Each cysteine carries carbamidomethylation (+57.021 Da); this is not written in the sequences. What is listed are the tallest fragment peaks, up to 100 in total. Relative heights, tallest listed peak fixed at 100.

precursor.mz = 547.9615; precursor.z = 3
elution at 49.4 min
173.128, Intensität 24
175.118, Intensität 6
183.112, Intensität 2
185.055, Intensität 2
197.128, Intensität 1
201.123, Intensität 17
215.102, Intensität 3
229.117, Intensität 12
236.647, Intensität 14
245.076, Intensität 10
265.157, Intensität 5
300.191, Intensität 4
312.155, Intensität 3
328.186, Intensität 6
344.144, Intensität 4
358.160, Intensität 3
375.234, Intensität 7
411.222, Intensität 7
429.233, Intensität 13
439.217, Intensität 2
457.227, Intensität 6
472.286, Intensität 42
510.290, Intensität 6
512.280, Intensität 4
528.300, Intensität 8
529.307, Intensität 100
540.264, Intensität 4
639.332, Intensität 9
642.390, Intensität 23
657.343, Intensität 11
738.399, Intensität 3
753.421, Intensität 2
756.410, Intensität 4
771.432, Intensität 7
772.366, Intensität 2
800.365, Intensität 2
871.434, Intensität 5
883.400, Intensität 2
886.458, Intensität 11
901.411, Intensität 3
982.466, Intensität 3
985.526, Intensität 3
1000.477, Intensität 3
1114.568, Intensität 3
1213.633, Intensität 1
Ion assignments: 173.128 = a2+; 175.118 = y1+; 183.112 = b2-H2O+; 201.123 = b2+; 215.102 = int(VD); 229.117 = int(VE); 236.647 = y4++; 245.076 = int(DE); 265.157 = y5++; 300.191 = b3+; 328.186 = int(VVE); 344.144 = int(EVD); 358.160 = int(EVE); 375.234 = y3+; 411.222 = b4-H2O+; 429.233 = b4+; 457.227 = int(VEVE); 472.286 = y4+; 510.290 = b5-H2O+; 512.280 = y5-NH3+; 528.300 = b5+; 529.307 = y5+; 639.332 = b6-H2O+; 642.390 = y6+; 657.343 = b6+; 738.399 = b7-H2O+; 753.421 = y7-H2O+; 756.410 = b7+; 771.432 = y7+; 871.434 = b8+; 886.458 = y8+; 982.466 = b9-H2O+; 985.526 = y9+; 1000.477 = b9+; 1114.568 = y10+; 1213.633 = y11+
Possible sequences:
  TVVEVEVDEIGPSLR: 0.99
PTMs: none; Elemental formula: C71H120N18O26; Calculated monoisotopic mass: 1640.8621 Da; Precursor mass error: +0.3 ppm; Matched intensity: 95%; Bonds covered: 12 of 14; Taxon: Mycolicibacterium smegmatis; Precursor neutral mass: 1640.863 Da; Order not fixed by the main ion series: T1-V2, S13-L14

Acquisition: This one is from Mycolicibacterium smegmatis. Sample conditions: material: cells; genotype: ApeB-FLAG; treatment: anhydrotetracycline induction; dose: 10 ng/mL anhydrotetracycline; time: exponential phase (6 h); medium: Middlebrook 7H9 with 0.2% glycerol and 0.05% Tween 80; extract: anti-FLAG immunoprecipitation eluate. Enzyme: trypsin. Instrument: Orbitrap Fusion Lumos (fragmentation by HCD).